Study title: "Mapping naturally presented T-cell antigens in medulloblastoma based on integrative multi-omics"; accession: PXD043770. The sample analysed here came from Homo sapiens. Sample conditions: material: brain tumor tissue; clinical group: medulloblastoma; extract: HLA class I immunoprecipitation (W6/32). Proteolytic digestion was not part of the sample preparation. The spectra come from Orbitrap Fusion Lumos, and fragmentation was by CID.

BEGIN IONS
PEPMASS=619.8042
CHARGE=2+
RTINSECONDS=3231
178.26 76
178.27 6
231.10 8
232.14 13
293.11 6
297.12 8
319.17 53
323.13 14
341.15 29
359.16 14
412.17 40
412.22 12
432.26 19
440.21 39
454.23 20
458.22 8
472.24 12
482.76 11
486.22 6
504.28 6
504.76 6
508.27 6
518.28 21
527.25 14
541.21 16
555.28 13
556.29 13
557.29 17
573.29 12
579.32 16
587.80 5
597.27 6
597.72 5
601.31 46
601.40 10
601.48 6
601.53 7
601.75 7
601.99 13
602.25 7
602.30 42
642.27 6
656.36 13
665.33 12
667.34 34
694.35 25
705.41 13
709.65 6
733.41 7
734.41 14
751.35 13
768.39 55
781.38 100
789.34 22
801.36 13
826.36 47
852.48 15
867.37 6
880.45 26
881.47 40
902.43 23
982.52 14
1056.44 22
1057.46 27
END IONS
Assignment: ETQVSDFLSGR 0.99
Molecular formula: C52H83N15O20; Calculated mass: 1237.5939 Da; Intensity explained: 35%; Backbone bonds with an ion: 9 of 10; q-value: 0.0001; Source protein: Midnolin (MIDN, Q504T8); Species: Homo sapiens
Interpreted peaks: {"y(2)": 232.14, "y(3)": 319.17, "y(4)": 432.26, "y(5)": 579.32, "y(6)": 694.35, "y(7)": 781.38, "y(8)": 880.45, "y(9)(2+)": 504.76, "y(10)(2+)": 555.28, "b(2)": 231.10, "b(3)": 359.16, "b(4)": 458.22, "b(3)-H2O": 341.15, "b(4)-H2O": 440.21, "b(5)-H2O": 527.25, "b(6)-H2O": 642.27, "b(7)-H2O": 789.34, "b(8)-H2O": 902.43}